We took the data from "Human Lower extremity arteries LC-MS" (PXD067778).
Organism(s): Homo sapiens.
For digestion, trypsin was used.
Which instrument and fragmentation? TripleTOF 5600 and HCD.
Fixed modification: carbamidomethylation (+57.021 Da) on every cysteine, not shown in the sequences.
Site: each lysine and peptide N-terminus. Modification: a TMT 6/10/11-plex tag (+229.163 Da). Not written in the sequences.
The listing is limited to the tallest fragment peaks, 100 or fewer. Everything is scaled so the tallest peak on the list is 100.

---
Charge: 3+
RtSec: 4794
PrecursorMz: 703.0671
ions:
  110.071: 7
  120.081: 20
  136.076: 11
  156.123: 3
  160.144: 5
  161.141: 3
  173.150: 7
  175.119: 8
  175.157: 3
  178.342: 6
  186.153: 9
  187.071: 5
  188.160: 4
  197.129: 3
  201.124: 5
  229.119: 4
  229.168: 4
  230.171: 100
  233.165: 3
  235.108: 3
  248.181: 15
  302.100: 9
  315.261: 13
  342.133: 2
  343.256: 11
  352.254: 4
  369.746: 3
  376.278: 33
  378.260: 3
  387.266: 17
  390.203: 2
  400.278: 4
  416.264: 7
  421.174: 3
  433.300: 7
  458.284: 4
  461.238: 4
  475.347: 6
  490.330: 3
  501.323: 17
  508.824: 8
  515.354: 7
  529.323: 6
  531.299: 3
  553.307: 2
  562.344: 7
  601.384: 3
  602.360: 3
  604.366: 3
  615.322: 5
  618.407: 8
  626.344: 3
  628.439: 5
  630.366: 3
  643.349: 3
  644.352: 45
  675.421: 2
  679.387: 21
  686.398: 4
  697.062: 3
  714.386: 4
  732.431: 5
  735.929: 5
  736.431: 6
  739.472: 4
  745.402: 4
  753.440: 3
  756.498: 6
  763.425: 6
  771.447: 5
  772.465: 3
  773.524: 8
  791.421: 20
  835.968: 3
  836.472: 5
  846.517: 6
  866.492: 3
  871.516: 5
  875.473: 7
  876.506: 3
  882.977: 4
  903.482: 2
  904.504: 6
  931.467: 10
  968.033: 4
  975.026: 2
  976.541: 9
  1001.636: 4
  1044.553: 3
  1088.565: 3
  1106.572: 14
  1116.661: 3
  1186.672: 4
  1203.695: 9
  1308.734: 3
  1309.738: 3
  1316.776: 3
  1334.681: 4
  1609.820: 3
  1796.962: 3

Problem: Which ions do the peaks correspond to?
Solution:
376.278  y1
773.524  y4
387.266  y4²⁺
1001.636  y6
501.323  y6²⁺
1116.661  y7
1203.695  y8
602.360  y8²⁺
1316.776  y9
732.431  y10²⁺
882.977  y13²⁺
343.256  b1
400.278  b2
529.323  b3
644.352  b4
791.421  b5
904.504  b6
1106.572  b8
1334.681  b10
515.354  y2-NH3
628.439  y3-NH3
756.498  y4-NH3
871.516  y5-NH3
1186.672  y8-NH3
626.344  b4-H2O
1088.565  b8-H2O
315.261  a1
763.425  a5
876.506  a6
697.062  p-H2O³⁺
302.100  int GED
120.081  imm. F
230.171  tag ion

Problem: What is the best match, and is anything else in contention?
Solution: IGEDFISDLDQLRK
Certainty: confident

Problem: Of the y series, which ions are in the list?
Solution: y1, y4, y6, y7, y8, y9, y10 and y13.

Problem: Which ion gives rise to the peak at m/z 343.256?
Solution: The peak at m/z 343.256 comes from b1, that is, the first residue (I), charge 1+.